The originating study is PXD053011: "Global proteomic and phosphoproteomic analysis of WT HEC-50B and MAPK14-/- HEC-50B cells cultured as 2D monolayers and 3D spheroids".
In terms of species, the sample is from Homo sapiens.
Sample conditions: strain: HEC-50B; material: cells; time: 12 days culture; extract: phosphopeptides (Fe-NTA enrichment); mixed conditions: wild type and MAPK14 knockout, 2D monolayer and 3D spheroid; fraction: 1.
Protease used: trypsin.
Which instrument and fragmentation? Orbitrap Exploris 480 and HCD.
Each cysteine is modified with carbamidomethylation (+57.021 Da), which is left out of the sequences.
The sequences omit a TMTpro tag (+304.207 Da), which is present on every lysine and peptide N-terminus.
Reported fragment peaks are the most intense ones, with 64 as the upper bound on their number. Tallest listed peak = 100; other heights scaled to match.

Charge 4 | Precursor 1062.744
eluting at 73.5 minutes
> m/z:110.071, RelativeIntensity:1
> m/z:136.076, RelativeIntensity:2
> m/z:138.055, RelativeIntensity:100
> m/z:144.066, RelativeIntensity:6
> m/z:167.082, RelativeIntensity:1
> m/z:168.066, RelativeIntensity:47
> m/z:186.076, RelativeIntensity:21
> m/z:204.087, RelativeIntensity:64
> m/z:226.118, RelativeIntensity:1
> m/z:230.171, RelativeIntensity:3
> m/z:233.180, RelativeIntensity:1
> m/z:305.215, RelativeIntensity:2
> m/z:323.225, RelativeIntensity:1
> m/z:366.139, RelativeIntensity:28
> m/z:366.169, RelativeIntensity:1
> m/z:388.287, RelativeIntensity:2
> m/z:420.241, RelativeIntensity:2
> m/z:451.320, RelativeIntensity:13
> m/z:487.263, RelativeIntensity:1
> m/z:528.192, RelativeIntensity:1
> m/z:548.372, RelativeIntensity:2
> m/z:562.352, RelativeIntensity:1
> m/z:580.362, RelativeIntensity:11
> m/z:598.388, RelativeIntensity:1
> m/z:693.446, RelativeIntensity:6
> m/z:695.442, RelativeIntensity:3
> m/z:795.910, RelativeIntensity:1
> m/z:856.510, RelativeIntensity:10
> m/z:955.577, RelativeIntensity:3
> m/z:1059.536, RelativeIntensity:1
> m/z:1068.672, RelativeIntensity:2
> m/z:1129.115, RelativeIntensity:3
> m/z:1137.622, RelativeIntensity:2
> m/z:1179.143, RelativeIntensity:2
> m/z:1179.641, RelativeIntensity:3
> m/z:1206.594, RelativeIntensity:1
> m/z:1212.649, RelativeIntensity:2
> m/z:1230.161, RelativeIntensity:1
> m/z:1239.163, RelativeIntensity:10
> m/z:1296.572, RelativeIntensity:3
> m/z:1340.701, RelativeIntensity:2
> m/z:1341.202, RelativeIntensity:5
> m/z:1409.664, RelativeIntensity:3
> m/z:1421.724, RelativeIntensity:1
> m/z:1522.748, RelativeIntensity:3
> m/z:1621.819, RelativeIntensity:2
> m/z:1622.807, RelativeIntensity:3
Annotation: 451.320 -> y1, 580.362 -> y2, 693.446 -> y3, 856.510 -> y4, 955.577 -> y5, 1068.672 -> y6, 420.241 -> b1, 562.352 -> y2-H2O, 138.055 -> oxonium HexNAc fragment, 144.066 -> oxonium HexNAc fragment, 168.066 -> oxonium HexNAc-2H2O, 186.076 -> oxonium HexNAc-H2O, 204.087 -> oxonium HexNAc, 366.139 -> oxonium HexHexNAc, 528.192 -> oxonium Hex2HexNAc, 1137.622 -> Y0^2, 1239.163 -> Y1^2, 1340.701 -> Y2^2, 1421.724 -> Y3^2, 136.076 -> immonium Y, 305.215 -> tag ion, 1341.202 -> Y2^2 iso1
Candidate: DNATEEEILVYLEK plus an N-glycan near 1972 Da; its composition is open, taking the precursor as the M+2 isotope peak
Certainty: 0.90